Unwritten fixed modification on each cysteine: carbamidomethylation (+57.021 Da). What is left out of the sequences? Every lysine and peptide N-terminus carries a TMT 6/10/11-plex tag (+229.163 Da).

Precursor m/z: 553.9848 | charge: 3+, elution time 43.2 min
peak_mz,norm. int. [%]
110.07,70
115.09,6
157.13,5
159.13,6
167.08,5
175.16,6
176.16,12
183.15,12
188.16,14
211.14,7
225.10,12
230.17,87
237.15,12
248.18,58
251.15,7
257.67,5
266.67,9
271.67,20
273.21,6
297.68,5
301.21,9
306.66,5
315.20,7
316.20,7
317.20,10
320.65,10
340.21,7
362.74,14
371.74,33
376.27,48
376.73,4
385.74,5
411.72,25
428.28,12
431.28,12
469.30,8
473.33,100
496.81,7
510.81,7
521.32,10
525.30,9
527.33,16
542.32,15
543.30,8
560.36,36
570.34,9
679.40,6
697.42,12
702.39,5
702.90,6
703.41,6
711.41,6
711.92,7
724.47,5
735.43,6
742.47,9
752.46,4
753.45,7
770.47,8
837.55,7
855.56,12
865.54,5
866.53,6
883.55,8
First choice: SRS[Phospho]PIIHSPK
Estimated probability: 75%
Could also be: SRSPIIHS[Phospho]PK (20%)
Protein's organism: Homo sapiens; Observed mass: 1658.933 Da
Peak labels (best match):
| m/z | ion |
|---|---|
| 110.07 | immonium H |
| 183.15 | PI-CO internal |
| 211.14 | PI internal |
| 225.10 | HS internal |
| 230.17 | whole tag |
| 237.15 | b2++ |
| 251.15 | IH internal |
| 271.67 | b3-H3PO4++ |
| 317.20 | b1 |
| 320.65 | b3++ |
| 340.21 | y4-H2O++ |
| 376.27 | y1 |
| 376.73 | b5-H3PO4++ |
| 473.33 | y2 |
| 521.32 | p-H3PO4+++ |
| 542.32 | b3-H3PO4 |
| 560.36 | y3 |
| 679.40 | y4-H2O |
| 697.42 | y4 |
| 752.46 | b5-H3PO4 |
| 865.54 | b6-H3PO4 |

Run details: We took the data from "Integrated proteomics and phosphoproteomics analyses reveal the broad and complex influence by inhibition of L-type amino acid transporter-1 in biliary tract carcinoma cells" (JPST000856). The specimen is from Homo sapiens. Sample conditions: strain: KKU-213; material: biliary tract cancer cells; extract: IMAC phosphopeptide enrichment. Digestion protease: trypsin. The data come from Q Exactive.